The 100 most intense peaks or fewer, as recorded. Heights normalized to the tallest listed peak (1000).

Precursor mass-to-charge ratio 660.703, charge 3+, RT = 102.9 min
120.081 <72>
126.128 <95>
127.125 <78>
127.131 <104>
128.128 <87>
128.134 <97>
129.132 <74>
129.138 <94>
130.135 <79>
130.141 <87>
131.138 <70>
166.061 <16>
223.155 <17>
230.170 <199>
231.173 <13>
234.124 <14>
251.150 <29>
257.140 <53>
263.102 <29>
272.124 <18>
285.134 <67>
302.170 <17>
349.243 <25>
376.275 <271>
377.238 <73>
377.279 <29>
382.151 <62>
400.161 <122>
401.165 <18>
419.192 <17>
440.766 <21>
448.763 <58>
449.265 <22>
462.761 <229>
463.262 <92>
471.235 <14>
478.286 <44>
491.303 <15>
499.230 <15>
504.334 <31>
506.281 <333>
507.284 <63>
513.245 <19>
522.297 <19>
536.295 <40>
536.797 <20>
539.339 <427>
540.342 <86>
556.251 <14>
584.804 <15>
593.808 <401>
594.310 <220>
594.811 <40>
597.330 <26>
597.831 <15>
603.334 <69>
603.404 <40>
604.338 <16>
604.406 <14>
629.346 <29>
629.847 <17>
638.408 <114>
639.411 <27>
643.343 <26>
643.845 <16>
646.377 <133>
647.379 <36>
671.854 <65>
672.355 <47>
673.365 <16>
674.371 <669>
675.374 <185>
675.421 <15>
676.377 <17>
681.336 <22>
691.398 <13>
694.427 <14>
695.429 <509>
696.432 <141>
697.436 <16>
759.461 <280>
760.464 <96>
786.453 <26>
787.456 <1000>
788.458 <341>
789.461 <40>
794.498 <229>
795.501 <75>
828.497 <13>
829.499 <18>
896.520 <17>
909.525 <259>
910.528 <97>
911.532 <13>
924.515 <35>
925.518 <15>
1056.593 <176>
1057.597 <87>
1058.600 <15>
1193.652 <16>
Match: [TMT6plex]-FEPALHFDVGVYK[TMT6plex] (99%)
Mods: a TMT 6/10/11-plex tag on the N-terminus and a TMT 6/10/11-plex tag on K13 | Chemical formula: C90[13C]8H144N18[15N]2O23 | Monoisotopic mass: 1979.0922 Da | Cleavages seen: 12 of 12 | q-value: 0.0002 | From protein: Protein Obscurin (Obsc, A8DYP0) | Order not shown by the fragments: none
Peaks accounted for:
- 376.275: y1 +K[TMT6plex]
- 539.339: y2 +Y
- 638.408: y3 +V
- 695.429: y4 +G
- 794.498: y5 +V
- 909.525: y6 +D
- 1056.593: y7 +F
- 1193.652: y8 +H
- 597.330: y8++
- 377.238: b1 +[TMT6plex]-F
- 506.281: b2 +E
- 603.334: b3 +P
- 674.371: b4 +A
- 787.456: b5 +L
- 924.515: b6 +H
- 462.761: b6++
- 536.295: b7++ +F
- 593.808: b8++ +D
- 643.343: b9++ +V
- 671.854: b10++ +G
- 584.804: b8-H2O++
- 349.243: a1
- 478.286: a2
- 646.377: a4
- 759.461: a5
- 896.520: a6
- 223.155: LH-CO internal
- 251.150: LH internal
- 257.140: HF-CO internal
- 263.102: FD internal
- 272.124: DVG internal
- 285.134: HF internal
- 400.161: HFD internal
- 419.192: FDVG internal
- 499.230: HFDV internal
- 513.245: LHFD internal
- 681.336: PALHFD internal
- 120.081: immonium F
- 230.170: tag ion
- 126.128: reporter ion
- 127.125: reporter ion
- 127.131: reporter ion
- 128.128: reporter ion
- 128.134: reporter ion
- 129.132: reporter ion
- 129.138: reporter ion
- 130.135: reporter ion
- 130.141: reporter ion
- 131.138: reporter ion
- 231.173: tag ion M+1
- 377.279: y1 M+1
- 401.165: HFD internal M+1
- 463.262: b6++ M+1
- 507.284: b2 M+1
- 536.797: b7++ M+1
- 540.342: y2 M+1
- 594.310: b8++ M+1
- 594.811: b8++ M+2
- 597.831: y8++ M+1
- 604.338: b3 M+1
- 639.411: y3 M+1
- 643.845: b9++ M+1
- 647.379: a4 M+1
- 672.355: b10++ M+1
- 675.374: b4 M+1
- 676.377: b4 M+2
- 696.432: y4 M+1
- 697.436: y4 M+2
- 760.464: a5 M+1
- 788.458: b5 M+1
- 789.461: b5 M+2
- 795.501: y5 M+1
- 910.528: y6 M+1
- 911.532: y6 M+2
- 925.518: b6 M+1
- 1057.597: y7 M+1
- 1058.600: y7 M+2

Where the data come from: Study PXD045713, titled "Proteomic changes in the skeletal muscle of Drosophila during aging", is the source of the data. Sample organism: Drosophila melanogaster. Conditions of this sample: run type: fraction series; strain: w1118; material: thorax (skeletal muscle), male; mixed conditions: age 1 week and 8 weeks; fraction: 1. Peptides were generated by digestion with trypsin. Measured on Orbitrap Fusion (HCD).